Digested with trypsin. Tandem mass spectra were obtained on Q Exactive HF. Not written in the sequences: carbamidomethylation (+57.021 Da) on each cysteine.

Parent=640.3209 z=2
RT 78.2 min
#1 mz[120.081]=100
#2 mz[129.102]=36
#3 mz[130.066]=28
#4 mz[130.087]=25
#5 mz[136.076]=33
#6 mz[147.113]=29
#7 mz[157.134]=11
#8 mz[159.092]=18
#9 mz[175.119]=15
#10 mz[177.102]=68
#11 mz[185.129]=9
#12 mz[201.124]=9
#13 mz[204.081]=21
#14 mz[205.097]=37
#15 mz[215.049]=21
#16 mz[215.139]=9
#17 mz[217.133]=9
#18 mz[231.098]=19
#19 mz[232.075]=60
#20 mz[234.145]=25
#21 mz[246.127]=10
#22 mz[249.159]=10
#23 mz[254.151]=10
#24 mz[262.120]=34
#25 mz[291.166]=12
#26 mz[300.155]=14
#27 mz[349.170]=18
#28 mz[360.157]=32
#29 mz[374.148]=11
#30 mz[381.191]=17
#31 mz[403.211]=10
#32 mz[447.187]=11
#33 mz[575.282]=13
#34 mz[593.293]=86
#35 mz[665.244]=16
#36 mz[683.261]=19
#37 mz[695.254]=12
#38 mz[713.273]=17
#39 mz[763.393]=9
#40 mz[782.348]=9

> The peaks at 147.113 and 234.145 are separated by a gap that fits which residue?
The distance between the peaks is 87.032, which fits the residue mass of serine (S), 87.032.

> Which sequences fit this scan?
1) ACITAGIPFDSK - 0.99

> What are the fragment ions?
120.08 (imm F) | 129.10 (y1-H2O) | 130.09 (y1-NH3) | 147.11 (y1) | 204.08 (a2) | 215.14 (IT internal) | 232.08 (b2) | 234.15 (y2) | 349.17 (y3) | 360.16 (PFD internal) | 447.19 (PFDS internal) | 575.28 (y5-H2O) | 593.29 (y5) | 763.39 (y7)

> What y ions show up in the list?
y1, y2, y3, y5 and y7.

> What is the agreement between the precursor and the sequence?
A theoretical m/z of 640.3212 puts the error at -0.5 ppm.

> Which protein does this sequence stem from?
Ribonuclease T (rnt, B4EWM3, Proteus mirabilis), residues 167 to 178.